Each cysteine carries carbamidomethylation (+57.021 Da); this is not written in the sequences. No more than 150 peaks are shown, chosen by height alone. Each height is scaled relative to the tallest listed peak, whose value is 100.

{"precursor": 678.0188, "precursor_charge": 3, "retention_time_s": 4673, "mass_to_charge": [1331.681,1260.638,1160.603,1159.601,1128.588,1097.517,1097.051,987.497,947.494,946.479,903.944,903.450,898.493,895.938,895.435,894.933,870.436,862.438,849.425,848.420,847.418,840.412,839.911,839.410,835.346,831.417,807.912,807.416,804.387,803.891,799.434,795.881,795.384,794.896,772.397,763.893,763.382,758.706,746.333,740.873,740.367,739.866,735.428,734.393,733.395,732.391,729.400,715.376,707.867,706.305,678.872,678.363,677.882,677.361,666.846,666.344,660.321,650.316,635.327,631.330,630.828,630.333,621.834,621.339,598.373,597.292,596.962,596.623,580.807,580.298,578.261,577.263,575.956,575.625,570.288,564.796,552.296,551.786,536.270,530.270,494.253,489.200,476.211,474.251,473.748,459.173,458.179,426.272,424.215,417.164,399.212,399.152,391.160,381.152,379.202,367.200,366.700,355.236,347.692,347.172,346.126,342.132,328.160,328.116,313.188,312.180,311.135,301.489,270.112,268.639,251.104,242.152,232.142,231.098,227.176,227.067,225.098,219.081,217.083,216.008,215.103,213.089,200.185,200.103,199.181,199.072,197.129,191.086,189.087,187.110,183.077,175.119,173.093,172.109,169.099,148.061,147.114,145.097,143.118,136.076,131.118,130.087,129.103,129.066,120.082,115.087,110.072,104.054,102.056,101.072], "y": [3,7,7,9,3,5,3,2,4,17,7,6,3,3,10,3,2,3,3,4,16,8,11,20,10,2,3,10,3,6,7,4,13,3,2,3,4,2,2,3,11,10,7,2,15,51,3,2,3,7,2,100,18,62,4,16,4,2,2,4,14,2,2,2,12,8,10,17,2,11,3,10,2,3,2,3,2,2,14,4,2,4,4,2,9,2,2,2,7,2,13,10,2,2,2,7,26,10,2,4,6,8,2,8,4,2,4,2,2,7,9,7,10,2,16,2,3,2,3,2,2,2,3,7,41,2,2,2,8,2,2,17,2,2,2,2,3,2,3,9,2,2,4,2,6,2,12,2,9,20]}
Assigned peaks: 175.12 -> y1 +R | 312.18 -> y2 +H | 399.21 -> y3 +S | 536.27 -> y4 +H | 268.64 -> y4^2 | 732.39 -> y6 +PV | 366.70 -> y6^2 | 847.42 -> y7 +D | 424.22 -> y7^2 | 946.48 -> y8 +V | 473.75 -> y8^2 | 551.79 -> y10^2 +GV | 1159.60 -> y11 +G | 580.30 -> y11^2 | 1260.64 -> y12 +T | 630.83 -> y12^2 | 1331.68 -> y13 +A | 666.34 -> y13^2 | 739.87 -> y14^2 +M[Oxidation] | 803.89 -> y15^2 +Q | 839.41 -> y16^2 +A | 903.45 -> y17^2 +Q | 227.18 -> b2 +LL | 355.24 -> b3 +Q | 426.27 -> b4 +A | 772.40 -> b7 +QM[Oxidation]A | 987.50 -> b10 +TGG | 715.38 -> y6-NH3 | 707.87 -> y14-CH4SO^2 | 794.90 -> y15-H2O^2 | 795.38 -> y15-NH3^2 | 807.42 -> y16-CH4SO^2 | 894.93 -> y17-NH3^2 | 199.18 -> a2 | 145.10 -> internal-AT-CO | 172.11 -> internal-QA-CO | 173.09 -> internal-AT | 187.11 -> internal-VD-CO | 191.09 -> internal-M[Oxidation]A-CO | 197.13 -> internal-PV | 200.10 -> internal-QA | 213.09 -> internal-DP | 215.10 -> internal-VD | 219.08 -> internal-M[Oxidation]A | 225.10 -> internal-HS | 242.15 -> internal-LQ | 313.19 -> internal-LQA | 328.16 -> internal-QAQ | 101.07 -> imm Q | 104.05 -> imm M | 110.07 -> imm H | 200.19 -> a2+i | 367.20 -> y6^2+i | 474.25 -> y8^2+i | 631.33 -> y12^2+i | 666.85 -> y13^2+i | 733.40 -> y6+i | 734.39 -> y6+2i | 740.37 -> y14^2+i | 740.87 -> y14^2+2i | 795.88 -> y15-NH3^2+i | 804.39 -> y15^2+i | 807.91 -> y16-CH4SO^2+i | 839.91 -> y16^2+i | 840.41 -> y16^2+2i | 848.42 -> y7+i | 849.43 -> y7+2i | 903.94 -> y17^2+i | 1160.60 -> y11+i
Candidate: LLQAQM[Oxidation]ATGGVVDPVHSHR
Chance of being right: 0.99
Close rivals: none found
Mass error: +1.3 ppm; Share of listed intensity explained: 53%; Backbone bonds with an ion: 16 of 18; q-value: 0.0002; Protein: Desmoplakin spectrin-like domain-containing protein (LOC107050955, A0A8V0Y0I0); Neutral mass: 2031.035 Da; Order not fixed by the main ion series: P14-V15

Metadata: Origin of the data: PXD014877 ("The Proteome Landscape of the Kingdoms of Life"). Experimental condition: organism: Gallus gallus; fraction: high-pH fraction 7. Enzyme: trypsin. Instrument: Q Exactive; fragmentation: HCD.